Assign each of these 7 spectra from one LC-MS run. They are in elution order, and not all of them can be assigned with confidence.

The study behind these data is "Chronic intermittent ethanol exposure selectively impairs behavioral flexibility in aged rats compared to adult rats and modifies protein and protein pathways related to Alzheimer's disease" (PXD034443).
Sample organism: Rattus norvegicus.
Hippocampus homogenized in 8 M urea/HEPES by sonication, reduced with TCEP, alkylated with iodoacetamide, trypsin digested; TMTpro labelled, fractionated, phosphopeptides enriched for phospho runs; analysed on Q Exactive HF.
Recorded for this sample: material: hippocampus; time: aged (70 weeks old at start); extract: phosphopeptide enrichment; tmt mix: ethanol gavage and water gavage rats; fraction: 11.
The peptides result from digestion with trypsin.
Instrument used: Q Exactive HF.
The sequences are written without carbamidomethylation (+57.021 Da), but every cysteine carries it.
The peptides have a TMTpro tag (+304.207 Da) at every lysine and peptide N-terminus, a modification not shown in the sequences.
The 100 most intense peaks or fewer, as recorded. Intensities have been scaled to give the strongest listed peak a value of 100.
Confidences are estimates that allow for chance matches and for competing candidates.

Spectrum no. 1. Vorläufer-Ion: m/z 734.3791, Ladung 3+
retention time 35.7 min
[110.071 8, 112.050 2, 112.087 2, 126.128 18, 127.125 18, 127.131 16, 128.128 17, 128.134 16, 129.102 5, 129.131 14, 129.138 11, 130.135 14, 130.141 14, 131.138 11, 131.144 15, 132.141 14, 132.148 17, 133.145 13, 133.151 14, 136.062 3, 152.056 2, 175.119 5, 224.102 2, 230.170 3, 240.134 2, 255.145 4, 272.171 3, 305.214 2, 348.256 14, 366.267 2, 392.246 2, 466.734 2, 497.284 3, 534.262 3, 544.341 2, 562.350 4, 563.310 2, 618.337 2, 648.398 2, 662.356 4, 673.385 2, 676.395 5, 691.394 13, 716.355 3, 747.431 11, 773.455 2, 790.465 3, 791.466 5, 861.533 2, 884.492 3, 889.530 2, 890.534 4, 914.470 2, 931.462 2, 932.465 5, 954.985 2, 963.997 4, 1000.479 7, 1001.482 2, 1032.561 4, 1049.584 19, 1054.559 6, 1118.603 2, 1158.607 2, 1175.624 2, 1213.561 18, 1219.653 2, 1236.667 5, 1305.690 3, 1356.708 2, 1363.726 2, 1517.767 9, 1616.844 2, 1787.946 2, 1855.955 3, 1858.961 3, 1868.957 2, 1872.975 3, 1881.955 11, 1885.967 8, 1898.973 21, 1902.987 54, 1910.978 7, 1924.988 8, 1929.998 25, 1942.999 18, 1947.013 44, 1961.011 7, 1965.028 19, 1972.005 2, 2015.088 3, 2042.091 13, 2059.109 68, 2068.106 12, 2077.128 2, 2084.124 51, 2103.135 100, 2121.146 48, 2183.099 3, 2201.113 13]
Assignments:
ion	m/z
y1+	175.119
y2+	272.171
y4+	497.284
y9+	1049.584
b1+	392.246
b3+	563.310
b4+	676.395
b5+	747.431
b6+	884.492
y2-NH3+	255.145
y9-NH3+	1032.561
y10-H3PO4+	1118.603
y11-H3PO4+	1219.653
y12-H3PO4+	1356.708
b8-H3PO4+	1054.559
a4+	648.398
p+	2201.113
immonium H	110.071
immonium R-NH3	112.087
whole tag	305.214
tag reporter	126.128
tag reporter	127.125
tag reporter	127.131
tag reporter	128.128
tag reporter	128.134
tag reporter	129.131
tag reporter	129.138
tag reporter	130.135
tag reporter	130.141
tag reporter	131.138
tag reporter	131.144
tag reporter	132.141
tag reporter	132.148
tag reporter	133.145
tag reporter	133.151
Call: SNGLAHTS[Phospho]PTRPTPQPR [likely]; alternatively SNGLAHT[Phospho]SPTRPTPQPR [long shot]
The doubt is over which residue is modified.

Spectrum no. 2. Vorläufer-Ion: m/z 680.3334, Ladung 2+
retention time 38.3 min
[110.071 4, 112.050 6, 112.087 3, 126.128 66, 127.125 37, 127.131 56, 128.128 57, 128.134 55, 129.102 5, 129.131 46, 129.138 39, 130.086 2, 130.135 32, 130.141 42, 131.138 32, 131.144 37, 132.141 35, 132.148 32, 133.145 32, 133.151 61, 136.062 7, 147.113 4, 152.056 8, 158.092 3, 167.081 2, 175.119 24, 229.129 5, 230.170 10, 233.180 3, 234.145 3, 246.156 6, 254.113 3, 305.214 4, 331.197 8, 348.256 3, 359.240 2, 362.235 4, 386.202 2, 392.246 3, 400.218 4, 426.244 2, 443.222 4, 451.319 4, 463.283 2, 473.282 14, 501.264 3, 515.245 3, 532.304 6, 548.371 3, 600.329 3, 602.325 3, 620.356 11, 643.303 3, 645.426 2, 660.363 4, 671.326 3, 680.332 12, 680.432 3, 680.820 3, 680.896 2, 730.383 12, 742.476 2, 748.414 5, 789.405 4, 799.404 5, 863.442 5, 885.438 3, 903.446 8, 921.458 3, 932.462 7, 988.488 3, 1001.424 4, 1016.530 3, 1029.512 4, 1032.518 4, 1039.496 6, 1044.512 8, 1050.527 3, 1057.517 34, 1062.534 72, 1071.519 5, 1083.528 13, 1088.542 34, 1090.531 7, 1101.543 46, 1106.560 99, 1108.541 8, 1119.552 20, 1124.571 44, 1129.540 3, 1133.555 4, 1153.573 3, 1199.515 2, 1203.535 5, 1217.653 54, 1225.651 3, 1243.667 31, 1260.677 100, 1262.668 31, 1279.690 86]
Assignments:
ion	m/z
y1+	175.119
y2+	246.156
y3+	359.240
y4+	473.282
y5+	602.325
y6+	730.383
b1+	362.235
b2+	463.283
b6+	1001.424
y1-NH3+	158.092
y2-NH3+	229.129
y7-H3PO4+	799.404
b3-H3PO4+	532.304
b4-H3PO4+	660.363
b5-H3PO4+	789.405
b6-H3PO4+	903.446
b7-H3PO4+	1016.530
p-H2O++	671.326
p++	680.332
immonium R-NH3	112.087
whole tag	305.214
tag reporter	126.128
tag reporter	127.125
tag reporter	127.131
tag reporter	128.128
tag reporter	128.134
tag reporter	129.131
tag reporter	129.138
tag reporter	130.135
tag reporter	130.141
tag reporter	131.138
tag reporter	131.144
tag reporter	132.141
tag reporter	132.148
tag reporter	133.145
tag reporter	133.151
Call: GTS[Phospho]QENIAR [very likely]
Calculated monoisotopic mass: 1358.6516 Da | Explained intensity: 47% | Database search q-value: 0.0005

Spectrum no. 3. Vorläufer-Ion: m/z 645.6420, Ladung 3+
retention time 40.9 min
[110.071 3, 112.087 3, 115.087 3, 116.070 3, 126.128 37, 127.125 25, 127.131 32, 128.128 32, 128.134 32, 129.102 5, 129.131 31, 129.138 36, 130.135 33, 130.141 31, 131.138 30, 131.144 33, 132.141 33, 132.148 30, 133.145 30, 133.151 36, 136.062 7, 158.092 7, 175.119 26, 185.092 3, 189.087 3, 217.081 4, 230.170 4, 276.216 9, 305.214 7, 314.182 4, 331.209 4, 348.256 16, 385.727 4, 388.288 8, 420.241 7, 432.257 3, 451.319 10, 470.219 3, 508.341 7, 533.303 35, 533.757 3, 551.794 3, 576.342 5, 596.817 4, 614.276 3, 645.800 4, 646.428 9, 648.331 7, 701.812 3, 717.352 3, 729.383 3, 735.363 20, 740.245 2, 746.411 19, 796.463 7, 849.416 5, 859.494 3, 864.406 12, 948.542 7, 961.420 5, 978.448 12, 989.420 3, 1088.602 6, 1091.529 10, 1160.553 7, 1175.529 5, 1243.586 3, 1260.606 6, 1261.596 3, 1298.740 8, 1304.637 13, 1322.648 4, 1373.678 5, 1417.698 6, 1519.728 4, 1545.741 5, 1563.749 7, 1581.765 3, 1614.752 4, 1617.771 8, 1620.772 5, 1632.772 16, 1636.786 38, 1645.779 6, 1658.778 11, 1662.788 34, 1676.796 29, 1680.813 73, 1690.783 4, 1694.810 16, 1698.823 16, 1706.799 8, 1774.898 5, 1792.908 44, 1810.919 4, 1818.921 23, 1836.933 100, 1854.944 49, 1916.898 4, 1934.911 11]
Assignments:
ion	m/z
y1+	175.119
y3+	331.209
y4+	432.257
y5+	533.303
y6+	648.331
y7+	735.363
y8+	864.406
y9+	978.448
y10+	1091.529
b1+	420.241
b2+	576.342
b9++	701.812
y1-NH3+	158.092
y3-NH3+	314.182
y7-H2O+	717.352
y9-NH3+	961.420
y11-H3PO4+	1160.553
y13-H3PO4+	1417.698
b4-H3PO4+	746.411
b5-H3PO4+	859.494
b7-H3PO4++	551.794
b9-H3PO4+	1304.637
b12-H3PO4+	1563.749
p+	1934.911
immonium R-NH3	112.087
whole tag	305.214
tag reporter	126.128
tag reporter	127.125
tag reporter	127.131
tag reporter	128.128
tag reporter	128.134
tag reporter	129.131
tag reporter	129.138
tag reporter	130.135
tag reporter	130.141
tag reporter	131.138
tag reporter	131.144
tag reporter	132.141
tag reporter	132.148
tag reporter	133.145
tag reporter	133.151
Call: DRTS[Phospho]LNESDTTGVR [very likely]
Calculated monoisotopic mass: 1933.9067 Da | Explained intensity: 51%

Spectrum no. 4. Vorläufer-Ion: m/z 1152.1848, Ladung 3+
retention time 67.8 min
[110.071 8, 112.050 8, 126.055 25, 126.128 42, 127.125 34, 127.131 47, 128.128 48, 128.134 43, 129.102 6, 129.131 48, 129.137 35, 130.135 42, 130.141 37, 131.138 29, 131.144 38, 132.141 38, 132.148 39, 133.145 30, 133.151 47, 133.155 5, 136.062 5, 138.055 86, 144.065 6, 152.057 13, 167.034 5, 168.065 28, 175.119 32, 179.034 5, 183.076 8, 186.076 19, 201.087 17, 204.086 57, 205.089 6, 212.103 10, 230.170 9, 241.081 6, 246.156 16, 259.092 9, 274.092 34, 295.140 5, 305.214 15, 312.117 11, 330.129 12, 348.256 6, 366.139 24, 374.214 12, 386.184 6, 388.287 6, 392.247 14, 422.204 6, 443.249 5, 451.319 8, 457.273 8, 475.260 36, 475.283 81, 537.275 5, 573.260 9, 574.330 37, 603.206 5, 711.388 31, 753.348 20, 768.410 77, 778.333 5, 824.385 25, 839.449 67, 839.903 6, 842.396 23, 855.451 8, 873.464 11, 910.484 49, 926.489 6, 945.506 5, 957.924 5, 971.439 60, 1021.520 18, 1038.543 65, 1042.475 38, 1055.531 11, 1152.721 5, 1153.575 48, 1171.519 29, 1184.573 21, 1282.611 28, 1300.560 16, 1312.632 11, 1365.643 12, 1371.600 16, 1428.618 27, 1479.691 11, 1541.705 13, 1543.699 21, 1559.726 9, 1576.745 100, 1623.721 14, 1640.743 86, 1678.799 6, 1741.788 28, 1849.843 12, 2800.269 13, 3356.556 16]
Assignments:
ion	m/z
y1+	175.119
y2+	246.156
y3+	374.214
y4+	475.260
y5+	574.330
y6+	711.388
y7+	768.410
y8+	839.449
y9+	910.484
y10+	1038.543
y12+	1282.611
y14+	1543.699
y15+	1640.743
y16+	1741.788
b1+	392.247
b2+	573.260
b5+	842.396
b6+	971.439
b7+	1042.475
b8+	1171.519
b9+	1300.560
b10+	1371.600
b11+	1428.618
b12+	1541.705
y10-NH3+	1021.520
y13-CH4SO+	1365.643
y14-CH4SO+	1479.691
y15-CH4SO+	1576.745
y15-NH3+	1623.721
y18-CH4SO+	1849.843
b2-H3PO4+	475.283
b4-H2O+	753.348
b5-H2O+	824.385
b6-H3PO4+	873.464
int(AE-H2O)	183.076
int(AE)	201.087
int(PN)	212.103
int(EE-H2O)	241.081
int(EE)	259.092
int(EAE-H2O)	312.117
int(EAE)	330.129
int(PNM[Oxidation]ED)	603.206
immonium H	110.071
whole tag	305.214
tag reporter	126.128
tag reporter	127.125
tag reporter	127.131
tag reporter	128.128
tag reporter	128.134
tag reporter	129.131
tag reporter	129.137
tag reporter	130.135
tag reporter	130.141
tag reporter	131.138
tag reporter	131.144
tag reporter	132.141
tag reporter	132.148
tag reporter	133.145
tag reporter	133.151
tag reporter	133.155
Call: ST[Phospho]PTAEAEEAGIGDTPNM[Oxidation]EDQAAGHVTQAR [near certain]
Calculated monoisotopic mass: 3453.5316 Da | Explained intensity: 76% | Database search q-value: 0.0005

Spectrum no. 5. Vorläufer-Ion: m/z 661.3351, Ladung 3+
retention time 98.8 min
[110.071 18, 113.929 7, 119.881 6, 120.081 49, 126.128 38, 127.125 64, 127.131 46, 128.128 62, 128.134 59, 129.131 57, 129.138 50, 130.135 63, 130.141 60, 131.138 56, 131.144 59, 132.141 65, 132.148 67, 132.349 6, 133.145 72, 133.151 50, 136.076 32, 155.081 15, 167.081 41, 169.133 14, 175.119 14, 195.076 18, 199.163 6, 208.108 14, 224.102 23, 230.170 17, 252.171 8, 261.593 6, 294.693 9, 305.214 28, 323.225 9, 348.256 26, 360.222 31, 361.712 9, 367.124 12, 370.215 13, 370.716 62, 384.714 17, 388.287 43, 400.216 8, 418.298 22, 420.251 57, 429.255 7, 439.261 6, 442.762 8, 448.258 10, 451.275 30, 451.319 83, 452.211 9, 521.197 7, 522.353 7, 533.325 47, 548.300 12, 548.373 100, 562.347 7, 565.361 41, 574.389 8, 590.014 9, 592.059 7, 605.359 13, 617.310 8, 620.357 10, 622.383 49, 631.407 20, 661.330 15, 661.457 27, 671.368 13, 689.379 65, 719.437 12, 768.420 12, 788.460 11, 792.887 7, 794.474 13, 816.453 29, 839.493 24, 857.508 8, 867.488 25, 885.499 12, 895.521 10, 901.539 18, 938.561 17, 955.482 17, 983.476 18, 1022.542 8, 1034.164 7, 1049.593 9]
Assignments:
ion	m/z
y1+	451.319
y2+	565.361
y3+	622.383
y4+	719.437
y4++	360.222
b1+	418.298
b2+	533.325
b3+	620.357
b6+	983.476
y3-NH3+	605.359
y5-H3PO4+	788.460
y6-H3PO4+	901.539
y6-H3PO4++	451.275
b4-H3PO4+	689.379
b6-H3PO4+	885.499
a6+	955.482
p+++	661.330
whole tag	305.214
tag reporter	126.128
tag reporter	127.125
tag reporter	127.131
tag reporter	128.128
tag reporter	128.134
tag reporter	129.131
tag reporter	129.138
tag reporter	130.135
tag reporter	130.141
tag reporter	131.138
tag reporter	131.144
tag reporter	132.141
tag reporter	132.148
tag reporter	133.145
tag reporter	133.151
Call: LDSS[Phospho]PVLS[Phospho]PGNK [near certain]
Calculated monoisotopic mass: 1980.9820 Da | Explained intensity: 58% | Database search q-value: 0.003

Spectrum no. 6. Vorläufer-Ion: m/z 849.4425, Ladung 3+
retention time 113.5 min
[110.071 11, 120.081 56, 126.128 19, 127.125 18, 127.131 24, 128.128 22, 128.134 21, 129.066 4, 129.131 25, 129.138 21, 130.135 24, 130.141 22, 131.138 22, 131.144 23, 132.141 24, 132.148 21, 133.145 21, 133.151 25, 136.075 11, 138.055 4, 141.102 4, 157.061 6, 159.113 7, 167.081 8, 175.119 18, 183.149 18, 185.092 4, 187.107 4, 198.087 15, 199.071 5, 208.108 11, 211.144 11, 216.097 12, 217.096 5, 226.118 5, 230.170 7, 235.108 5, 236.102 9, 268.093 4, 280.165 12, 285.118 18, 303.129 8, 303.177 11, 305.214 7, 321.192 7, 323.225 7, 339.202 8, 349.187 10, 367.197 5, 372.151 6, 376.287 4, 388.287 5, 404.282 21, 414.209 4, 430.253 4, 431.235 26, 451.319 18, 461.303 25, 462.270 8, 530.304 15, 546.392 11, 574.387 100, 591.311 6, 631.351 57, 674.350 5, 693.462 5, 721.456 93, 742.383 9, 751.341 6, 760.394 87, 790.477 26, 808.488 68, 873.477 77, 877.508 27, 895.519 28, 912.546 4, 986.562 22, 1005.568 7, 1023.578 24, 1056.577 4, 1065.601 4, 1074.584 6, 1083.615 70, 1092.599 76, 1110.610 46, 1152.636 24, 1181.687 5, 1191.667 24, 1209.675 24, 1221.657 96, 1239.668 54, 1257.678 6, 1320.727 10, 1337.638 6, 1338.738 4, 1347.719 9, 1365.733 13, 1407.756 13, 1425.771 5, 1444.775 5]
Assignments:
ion	m/z
y1+	175.119
y2+	303.177
y3+	431.235
y4+	530.304
y5+	631.351
y6+	760.394
y7+	873.477
y8+	986.562
y9+	1083.615
y11+	1337.638
b1+	404.282
b2+	461.303
b3+	574.387
b4+	721.456
b5+	808.488
b6+	895.519
b7+	1023.578
b8+	1110.610
b9+	1209.675
y3-NH3+	414.209
y6-H2O+	742.383
y9-H2O+	1065.601
y10-H3PO4+	1152.636
y11-H3PO4+	1239.668
y12-H3PO4+	1338.738
y13-H3PO4+	1425.771
b5-H2O+	790.477
b6-H2O+	877.508
b7-H2O+	1005.568
b8-H2O+	1092.599
b9-H2O+	1191.667
b11-H3PO4+	1365.733
a1+	376.287
a3+	546.392
a4+	693.462
a9+	1181.687
int(SV-CO)	159.113
int(PL-CO)	183.149
int(SV)	187.107
int(SQ-H2O)	198.087
int(PL)	211.144
int(SQ)	216.097
int(FS-H2O)	217.096
int(FS)	235.108
int(SSQ-H2O)	285.118
int(SSQ)	303.129
immonium F	120.081
whole tag	305.214
tag reporter	126.128
tag reporter	127.125
tag reporter	127.131
tag reporter	128.128
tag reporter	128.134
tag reporter	129.131
tag reporter	129.138
tag reporter	130.135
tag reporter	130.141
tag reporter	131.138
tag reporter	131.144
tag reporter	132.141
tag reporter	132.148
tag reporter	133.145
tag reporter	133.151
Call: VGIFSSQSVSS[Phospho]PLLETVQQR [near certain]
Calculated monoisotopic mass: 2545.3114 Da | Explained intensity: 82%

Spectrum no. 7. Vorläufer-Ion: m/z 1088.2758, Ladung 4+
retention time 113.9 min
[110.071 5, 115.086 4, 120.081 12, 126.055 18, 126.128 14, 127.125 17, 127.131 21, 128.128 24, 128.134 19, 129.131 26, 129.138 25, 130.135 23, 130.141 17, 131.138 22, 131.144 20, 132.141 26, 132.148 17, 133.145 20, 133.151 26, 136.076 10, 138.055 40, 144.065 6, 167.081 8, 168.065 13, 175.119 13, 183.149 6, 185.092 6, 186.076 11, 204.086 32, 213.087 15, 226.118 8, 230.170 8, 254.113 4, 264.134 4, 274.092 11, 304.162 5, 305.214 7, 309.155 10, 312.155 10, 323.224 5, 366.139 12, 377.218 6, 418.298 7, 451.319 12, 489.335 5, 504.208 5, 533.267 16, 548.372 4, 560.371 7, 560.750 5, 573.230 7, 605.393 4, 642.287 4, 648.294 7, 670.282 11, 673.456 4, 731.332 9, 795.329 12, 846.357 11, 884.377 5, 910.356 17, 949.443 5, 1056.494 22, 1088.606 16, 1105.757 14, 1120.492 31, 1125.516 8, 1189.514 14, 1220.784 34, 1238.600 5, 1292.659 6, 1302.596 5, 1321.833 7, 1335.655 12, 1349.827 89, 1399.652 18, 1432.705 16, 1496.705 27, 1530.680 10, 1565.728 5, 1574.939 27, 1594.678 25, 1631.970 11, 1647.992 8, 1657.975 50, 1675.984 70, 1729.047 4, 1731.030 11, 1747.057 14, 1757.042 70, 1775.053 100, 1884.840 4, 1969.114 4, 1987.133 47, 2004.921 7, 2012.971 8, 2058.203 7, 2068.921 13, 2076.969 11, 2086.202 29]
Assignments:
ion	m/z
y1+	175.119
y2+	304.162
y4+	533.267
y5+	648.294
y6+	795.329
y7+	910.356
y9+	1120.492
y9++	560.750
y13+	1594.678
b1+	418.298
b2+	489.335
b3+	560.371
b4+	673.456
b5+	1105.757
b6+	1220.784
b7+	1349.827
b9+	1574.939
b10+	1675.984
b11+	1775.053
b13+	1987.133
b14+	2086.202
y6-CH4SO+	731.332
y7-CH4SO+	846.357
y9-CH4SO+	1056.494
y10-H3PO4+	1189.514
y11-H3PO4+	1302.596
y12-H3PO4+	1399.652
y13-H3PO4+	1496.705
y13-CH4SO+	1530.680
b10-H2O+	1657.975
b11-H2O+	1757.042
b13-H2O+	1969.114
a7+	1321.833
a10+	1647.992
a11+	1747.057
a14+	2058.203
int(PS-H2O)	167.081
int(PS)	185.092
int(PD)	213.087
int(PQ)	226.118
int(VPD)	312.155
int(PSFGD)	504.208
immonium F	120.081
whole tag	305.214
tag reporter	126.128
tag reporter	127.125
tag reporter	127.131
tag reporter	128.128
tag reporter	128.134
tag reporter	129.131
tag reporter	129.138
tag reporter	130.135
tag reporter	130.141
tag reporter	131.138
tag reporter	131.144
tag reporter	132.141
tag reporter	132.148
tag reporter	133.145
tag reporter	133.151
Call: LAALKDEPQTVPDVPSFGDS[Phospho]PPLS[Phospho]PIDM[Oxidation]DTQER [very likely]; alternatively LAALKDEPQTVPDVPS[Phospho]FGDSPPLS[Phospho]PIDM[Oxidation]DTQER [long shot]
The doubt is over which residue is modified.
Calculated monoisotopic mass: 4349.0713 Da | Explained intensity: 76%